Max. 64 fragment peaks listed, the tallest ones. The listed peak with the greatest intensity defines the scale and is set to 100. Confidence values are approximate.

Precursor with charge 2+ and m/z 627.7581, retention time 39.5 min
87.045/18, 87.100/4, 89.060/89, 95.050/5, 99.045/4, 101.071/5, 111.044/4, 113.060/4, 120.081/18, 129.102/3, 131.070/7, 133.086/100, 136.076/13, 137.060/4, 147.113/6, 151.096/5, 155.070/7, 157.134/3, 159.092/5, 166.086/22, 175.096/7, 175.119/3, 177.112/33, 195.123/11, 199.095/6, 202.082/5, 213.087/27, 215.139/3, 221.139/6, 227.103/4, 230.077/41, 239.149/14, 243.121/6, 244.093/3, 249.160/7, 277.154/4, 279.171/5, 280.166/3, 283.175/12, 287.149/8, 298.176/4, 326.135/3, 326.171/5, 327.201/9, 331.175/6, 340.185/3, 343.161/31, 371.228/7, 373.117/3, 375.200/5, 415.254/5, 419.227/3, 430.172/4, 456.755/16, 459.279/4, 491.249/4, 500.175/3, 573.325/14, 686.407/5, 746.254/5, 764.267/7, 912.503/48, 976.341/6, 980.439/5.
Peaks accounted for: y1 = 166.09 | y2 = 279.17 | y4 = 491.25 | b2 = 244.09 | b3 = 430.17 | b6 = 764.27 | b8 = 976.34 | b4-NH3 = 500.18 | b6-H2O = 746.25 | a1 = 101.07 | imm. F = 120.08 | imm. W = 159.09
Best candidate: QDWSSC[+57.0215]PDIF (0.90)
Modified residues: carbamidomethylation on C6
Elemental formula: C55H75N13O19S
Theoretical neutral mass: 1253.5023 Da
Matched intensity: 12%
Bond coverage: 5 of 9
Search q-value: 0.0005
From protein: Oxysterol-binding protein 1 (OSBP, P22059)
Species: Homo sapiens
Measured neutral mass: 1253.502 Da
Residues whose order the peaks leave open: Q1-D2, S4-C6, P7-D8
Likely interfering peptide: NDIPEIPESIK (2+), giving y1 = 147.11 | b2 = 230.08 | b3 = 343.16 | y5 = 573.33 | y6 = 686.41 | y8 = 912.50

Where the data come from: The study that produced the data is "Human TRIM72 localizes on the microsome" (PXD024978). Sample species: Homo sapiens. Sample details: strain: HEK293T; material: TRIM72-bound microvesicle fraction (size exclusion chromatography); genotype: overexpression of 2xStrep-tagged human TRIM72; time: 48 h after transfection; extract: streptactin affinity purification and size exclusion fraction, FASP digest. The proteins had been digested by trypsin. Note that the data were acquired on Q Exactive with HCD fragmentation.